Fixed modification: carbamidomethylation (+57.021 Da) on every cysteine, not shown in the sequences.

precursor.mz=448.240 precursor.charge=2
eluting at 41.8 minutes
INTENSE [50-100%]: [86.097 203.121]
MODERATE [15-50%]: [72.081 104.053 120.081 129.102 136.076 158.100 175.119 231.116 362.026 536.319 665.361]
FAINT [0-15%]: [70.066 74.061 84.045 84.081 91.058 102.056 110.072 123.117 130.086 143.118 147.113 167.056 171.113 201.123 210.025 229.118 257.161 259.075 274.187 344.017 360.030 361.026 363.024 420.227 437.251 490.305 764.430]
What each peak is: 72.08 -> Imm-V | 84.05 -> Imm-E-H2O | 102.06 -> Imm-E | 104.05 -> Imm-M | 136.08 -> Imm-Y | 175.12 -> y1 | 201.12 -> int VE-CO | 203.12 -> a2 | 229.12 -> int VE | 231.12 -> b2 | 257.16 -> y2-NH3 | 274.19 -> y2 | 420.23 -> y3-NH3 | 437.25 -> y3 | 536.32 -> y4 | 665.36 -> y5 | 764.43 -> y6
Candidates:
  MVEVYVR (prob. 99%)
PTMs: none
Molecular formula: C40H66N10O11S
Share of listed intensity explained: 54%
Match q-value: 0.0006
Protein match: U6 snRNA-associated Sm-like protein LSm4 (LSm4, D7G8J7)
Position in protein: 56-62
Precursor neutral mass: 894.465 Da

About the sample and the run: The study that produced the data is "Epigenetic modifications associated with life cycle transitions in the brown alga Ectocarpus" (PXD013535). The material is from Ectocarpus siliculosus. Sample details: strain: Ec32; material: histones from isolated nuclei; extract: acid-extracted histones, SDS-PAGE gel band, protease digest. Digestion protease: trypsin. How were the spectra acquired? On Q Exactive HF-X, using HCD.